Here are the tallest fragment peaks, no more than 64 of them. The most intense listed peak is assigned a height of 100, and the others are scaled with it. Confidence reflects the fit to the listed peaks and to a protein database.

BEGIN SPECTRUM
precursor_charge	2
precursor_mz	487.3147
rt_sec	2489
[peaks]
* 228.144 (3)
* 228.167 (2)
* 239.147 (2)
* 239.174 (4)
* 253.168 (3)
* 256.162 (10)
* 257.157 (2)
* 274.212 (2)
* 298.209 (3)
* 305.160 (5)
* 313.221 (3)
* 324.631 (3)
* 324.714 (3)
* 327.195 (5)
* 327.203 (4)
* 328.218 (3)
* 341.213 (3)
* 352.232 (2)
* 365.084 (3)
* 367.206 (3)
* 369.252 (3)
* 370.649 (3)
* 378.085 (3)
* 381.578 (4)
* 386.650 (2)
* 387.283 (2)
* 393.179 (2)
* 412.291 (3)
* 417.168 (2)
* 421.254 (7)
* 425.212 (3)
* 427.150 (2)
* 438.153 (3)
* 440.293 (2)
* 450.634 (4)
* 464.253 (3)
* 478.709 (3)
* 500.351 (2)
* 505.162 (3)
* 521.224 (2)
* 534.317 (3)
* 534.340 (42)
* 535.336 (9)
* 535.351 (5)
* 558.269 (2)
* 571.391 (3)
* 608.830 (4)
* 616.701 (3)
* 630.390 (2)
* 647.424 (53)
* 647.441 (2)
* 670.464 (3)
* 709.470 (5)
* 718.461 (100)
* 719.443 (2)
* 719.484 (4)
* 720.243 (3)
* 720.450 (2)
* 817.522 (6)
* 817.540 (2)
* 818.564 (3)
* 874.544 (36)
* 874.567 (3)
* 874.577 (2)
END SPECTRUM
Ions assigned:
421.254,y_3
534.340,y_4
647.424,y_5
718.461,y_6
817.522,y_7
874.544,y_8
256.162,b_3
327.203,b_4
440.293,b_5
305.160,y_2-NH3
630.390,y_5-NH3
535.351,b_6-H2O
228.167,a_3
412.291,a_5
Suggested sequence: VGVAILVRF
Certainty: 0.99
Modifications: none
Formula: C47H80N12O10
Theoretical neutral mass: 972.6120 Da
Mass error: +2.9 ppm
Intensity explained: 65%
Cleavages seen: 6 of 8

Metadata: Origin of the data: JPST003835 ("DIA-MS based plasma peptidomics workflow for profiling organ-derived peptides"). Sample species: Mus musculus. Conditions of this sample: material: plasma; extract: endogenous peptide extract. No protease was used to prepare these peptides. Mass spectrometer: timsTOF HT.